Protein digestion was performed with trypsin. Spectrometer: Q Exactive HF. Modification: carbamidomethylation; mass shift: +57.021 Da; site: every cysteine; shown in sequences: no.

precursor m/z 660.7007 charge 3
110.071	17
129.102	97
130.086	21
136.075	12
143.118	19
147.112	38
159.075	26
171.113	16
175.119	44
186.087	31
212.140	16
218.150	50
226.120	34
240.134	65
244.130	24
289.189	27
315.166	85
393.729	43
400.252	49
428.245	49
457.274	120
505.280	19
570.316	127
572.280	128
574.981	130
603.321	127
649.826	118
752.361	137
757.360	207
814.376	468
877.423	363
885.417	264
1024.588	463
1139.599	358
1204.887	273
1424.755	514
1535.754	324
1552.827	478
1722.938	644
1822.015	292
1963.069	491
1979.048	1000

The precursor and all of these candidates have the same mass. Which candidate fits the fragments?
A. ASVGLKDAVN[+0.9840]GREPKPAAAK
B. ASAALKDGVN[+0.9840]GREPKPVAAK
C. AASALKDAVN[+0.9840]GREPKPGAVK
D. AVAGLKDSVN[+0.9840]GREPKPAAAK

Pick A, ASVGLKDAVN[+0.9840]GREPKPAAAK. Count of matched b and y ions: 14 for A, 5 for B, 1 for C and 8 for D.

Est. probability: 99%
Fragment assignments: y1-H2O+ (129.10), y1-NH3+ (130.09), int GL-CO (143.12), y1+ (147.11), b2+ (159.08), int GL (171.11), y2+ (218.15), b3-H2O+ (240.13), int KD (244.13), y3+ (289.19), b4+ (315.17), a5+ (400.25), b5+ (428.25), y5+ (457.27), y11++ (570.32), y10+ (1024.59), y11+ (1139.60), y14+ (1424.76), y15+ (1552.83), y17+ (1722.94), y18+ (1822.02)